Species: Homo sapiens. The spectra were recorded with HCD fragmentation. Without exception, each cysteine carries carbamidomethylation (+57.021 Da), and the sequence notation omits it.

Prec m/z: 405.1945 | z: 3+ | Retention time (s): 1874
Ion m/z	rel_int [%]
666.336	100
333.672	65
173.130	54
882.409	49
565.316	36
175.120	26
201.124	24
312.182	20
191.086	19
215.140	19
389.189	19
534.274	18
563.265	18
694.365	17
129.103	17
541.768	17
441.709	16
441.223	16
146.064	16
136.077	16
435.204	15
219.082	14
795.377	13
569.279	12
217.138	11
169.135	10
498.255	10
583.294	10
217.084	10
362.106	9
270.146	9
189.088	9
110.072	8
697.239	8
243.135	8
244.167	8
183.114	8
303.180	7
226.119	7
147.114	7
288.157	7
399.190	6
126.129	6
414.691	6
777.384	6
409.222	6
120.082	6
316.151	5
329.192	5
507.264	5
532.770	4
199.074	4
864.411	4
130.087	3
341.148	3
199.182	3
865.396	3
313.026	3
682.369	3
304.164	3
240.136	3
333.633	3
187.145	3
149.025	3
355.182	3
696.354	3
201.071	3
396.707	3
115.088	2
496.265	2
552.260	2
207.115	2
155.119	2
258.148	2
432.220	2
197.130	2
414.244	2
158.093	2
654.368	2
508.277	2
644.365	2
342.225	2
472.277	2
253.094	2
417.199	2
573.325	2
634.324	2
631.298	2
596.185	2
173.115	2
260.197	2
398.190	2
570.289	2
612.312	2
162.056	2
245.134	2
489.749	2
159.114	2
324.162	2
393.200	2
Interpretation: MSLSEPQEHR (prob. 99%)
Modifications: none; Molecular formula: C49H80N16O18S; Error: +4.9 ppm; Intensity explained: 59%; Backbone bonds with an ion: 9 of 9; From protein: ZZ-type zinc finger-containing protein 3 (ZZZ3, Q8IYH5); Residues: 366-375
Fragment assignments:
110.07 immonium H
158.09 y1-NH3
173.13 SL-CO internal
175.12 y1
183.11 SL-H2O internal
189.09 SE-CO internal
191.09 a2
199.07 SE-H2O internal
201.07 b2-H2O
201.12 SL internal
217.08 SE internal
219.08 b2
226.12 PQ internal
270.15 SLS-H2O internal
288.16 SLS internal
312.18 y2
333.67 y5(2+)
389.19 y6-H2O(2+)
398.19 y6(2+)
399.19 precursor-H2O(3+)
417.20 SLSE internal
441.22 y3
441.71 y7(2+)
498.26 y8(2+)
532.77 y9-H2O(2+)
541.77 y9(2+)
552.26 y4-NH3
569.28 y4
666.34 y5
795.38 y6
864.41 y7-H2O
865.40 y7-NH3
882.41 y7